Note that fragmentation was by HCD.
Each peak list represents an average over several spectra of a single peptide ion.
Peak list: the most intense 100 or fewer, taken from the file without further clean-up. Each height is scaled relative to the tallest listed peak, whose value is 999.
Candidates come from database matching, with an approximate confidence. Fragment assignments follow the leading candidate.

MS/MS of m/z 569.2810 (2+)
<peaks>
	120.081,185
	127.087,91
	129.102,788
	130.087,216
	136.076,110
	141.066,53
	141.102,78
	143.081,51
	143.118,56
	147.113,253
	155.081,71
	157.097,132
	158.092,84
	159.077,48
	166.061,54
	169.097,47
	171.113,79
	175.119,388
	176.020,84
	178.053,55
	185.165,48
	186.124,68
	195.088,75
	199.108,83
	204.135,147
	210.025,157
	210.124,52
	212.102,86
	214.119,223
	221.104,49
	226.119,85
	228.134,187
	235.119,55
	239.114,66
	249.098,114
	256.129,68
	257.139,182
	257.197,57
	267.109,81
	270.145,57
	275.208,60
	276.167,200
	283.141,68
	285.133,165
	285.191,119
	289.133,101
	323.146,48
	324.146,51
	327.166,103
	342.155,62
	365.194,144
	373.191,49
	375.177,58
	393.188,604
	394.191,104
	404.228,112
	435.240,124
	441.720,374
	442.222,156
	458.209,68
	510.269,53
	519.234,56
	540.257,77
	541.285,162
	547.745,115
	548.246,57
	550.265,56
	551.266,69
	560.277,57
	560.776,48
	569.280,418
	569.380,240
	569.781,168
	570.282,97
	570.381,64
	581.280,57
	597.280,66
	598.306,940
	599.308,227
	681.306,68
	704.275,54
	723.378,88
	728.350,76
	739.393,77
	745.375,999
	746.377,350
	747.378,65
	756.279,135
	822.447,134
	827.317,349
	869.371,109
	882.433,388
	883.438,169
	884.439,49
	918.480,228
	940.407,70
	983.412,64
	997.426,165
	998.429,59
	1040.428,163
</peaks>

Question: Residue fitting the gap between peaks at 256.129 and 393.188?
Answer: Gap: 137.059 | Match: histidine (H) | Residue mass: 137.059

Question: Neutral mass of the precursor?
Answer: 1136.547 Da, which is the difference m/z − 1.00728 multiplied by 2.

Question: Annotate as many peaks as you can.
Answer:
120.081	F immonium
129.102	internal GV-28
157.097	internal GV
158.092	y1-17
175.119	y1
195.088	internal GH
228.134	a3
256.129	b3
257.139	internal HF-28
276.167	y2
285.133	internal HF
323.146	internal GHQ
342.155	internal HFG
365.194	a4
373.191	y6^2
375.177	b4-18
393.188	b4
394.191	b4+i
404.228	y3
441.720	y7^2
442.222	y7^2+i
540.257	b5
541.285	y4
560.277	p-18^2
560.776	p-18^2+i
569.280	p^2
569.781	p^2+i
570.282	p^2+2i
581.280	y5-17
597.280	b6
598.306	y5
599.308	y5+i
728.350	y6-17
745.375	y6
746.377	y6+i
747.378	y6+2i
882.433	y7
883.438	y7+i
884.439	y7+2i

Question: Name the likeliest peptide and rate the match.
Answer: (fo)-AGVHFGHQTR [99%]

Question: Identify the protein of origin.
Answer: Small ribosomal subunit protein uS2 (rpsB, P0A7V0), residues 12 to 21.

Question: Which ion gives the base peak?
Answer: The peak at m/z 745.375 belongs to y6, i.e. the last 6 residues (FGHQTR), charge 1+.